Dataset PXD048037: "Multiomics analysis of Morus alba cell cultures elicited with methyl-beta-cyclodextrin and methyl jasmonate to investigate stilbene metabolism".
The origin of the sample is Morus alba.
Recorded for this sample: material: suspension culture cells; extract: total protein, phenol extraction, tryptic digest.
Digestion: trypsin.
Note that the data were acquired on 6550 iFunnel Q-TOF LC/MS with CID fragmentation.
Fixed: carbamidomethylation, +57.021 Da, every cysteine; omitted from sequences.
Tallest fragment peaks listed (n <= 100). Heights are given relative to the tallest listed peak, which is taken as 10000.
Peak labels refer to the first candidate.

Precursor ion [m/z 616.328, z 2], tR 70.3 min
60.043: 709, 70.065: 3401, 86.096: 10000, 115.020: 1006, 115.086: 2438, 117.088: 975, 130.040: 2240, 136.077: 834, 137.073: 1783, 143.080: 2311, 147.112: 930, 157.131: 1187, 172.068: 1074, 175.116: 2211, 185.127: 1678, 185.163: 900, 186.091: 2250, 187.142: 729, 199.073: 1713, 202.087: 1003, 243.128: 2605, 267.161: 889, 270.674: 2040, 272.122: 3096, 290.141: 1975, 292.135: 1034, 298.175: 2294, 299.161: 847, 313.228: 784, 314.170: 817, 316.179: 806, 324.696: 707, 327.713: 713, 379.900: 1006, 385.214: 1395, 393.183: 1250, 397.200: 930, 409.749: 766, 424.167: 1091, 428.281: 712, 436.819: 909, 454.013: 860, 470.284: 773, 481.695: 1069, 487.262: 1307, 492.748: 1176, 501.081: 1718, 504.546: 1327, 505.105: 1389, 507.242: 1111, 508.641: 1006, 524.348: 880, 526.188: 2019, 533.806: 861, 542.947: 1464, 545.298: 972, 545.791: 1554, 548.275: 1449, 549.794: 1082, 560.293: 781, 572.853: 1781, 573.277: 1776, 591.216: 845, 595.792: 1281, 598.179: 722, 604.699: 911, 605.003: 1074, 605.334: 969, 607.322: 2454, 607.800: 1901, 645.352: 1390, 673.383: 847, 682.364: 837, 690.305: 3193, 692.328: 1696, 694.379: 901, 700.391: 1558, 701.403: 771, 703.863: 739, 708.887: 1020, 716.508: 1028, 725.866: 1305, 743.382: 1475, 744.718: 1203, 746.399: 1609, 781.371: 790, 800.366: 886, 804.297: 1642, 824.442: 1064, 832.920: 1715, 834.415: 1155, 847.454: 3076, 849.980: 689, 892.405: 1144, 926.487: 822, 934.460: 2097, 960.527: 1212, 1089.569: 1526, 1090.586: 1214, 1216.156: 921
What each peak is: y(1) = 175.116, y(2) = 290.141, y(5) = 645.352, y(6) = 746.399, y(7) = 847.454, y(8) = 960.527, y(9) = 1089.569, y(9)++ = 545.298, b(2) = 143.080, b(3) = 272.122, b(4) = 385.214, b(7) = 700.391, y(5)-H2O++ = 314.170, b(7)-H2O = 682.364, a(2) = 115.086, precursor-H2O++ = 607.322, precursor-NH3++ = 607.800, immonium L/I = 86.096
Sequence: AAELTTLLES[Formyl]R
Certainty: probable
Modifications: formylation on S10
Chemical formula: C52H90N14O20
Calculated mass: 1230.6456 Da
Matched intensity: 29%
Backbone bonds with an ion: 8 of 10
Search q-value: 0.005
Neutral mass: 1230.641 Da
Stretches of unproven order: L8-E9